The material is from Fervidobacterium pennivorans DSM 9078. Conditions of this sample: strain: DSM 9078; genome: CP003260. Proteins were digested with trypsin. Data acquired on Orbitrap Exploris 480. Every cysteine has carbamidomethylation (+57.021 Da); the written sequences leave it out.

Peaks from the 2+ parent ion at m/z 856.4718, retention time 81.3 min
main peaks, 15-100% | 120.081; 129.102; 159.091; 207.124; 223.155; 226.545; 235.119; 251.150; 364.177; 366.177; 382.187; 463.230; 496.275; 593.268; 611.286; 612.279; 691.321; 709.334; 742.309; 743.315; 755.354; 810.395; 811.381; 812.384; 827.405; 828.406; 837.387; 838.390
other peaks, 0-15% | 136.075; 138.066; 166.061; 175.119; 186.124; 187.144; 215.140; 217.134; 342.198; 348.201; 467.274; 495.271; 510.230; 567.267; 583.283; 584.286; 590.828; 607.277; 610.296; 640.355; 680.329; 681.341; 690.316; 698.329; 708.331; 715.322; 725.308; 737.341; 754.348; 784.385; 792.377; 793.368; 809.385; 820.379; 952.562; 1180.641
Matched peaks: nothing assigned
Peptide call: none found
Neutral mass: 1710.929 Da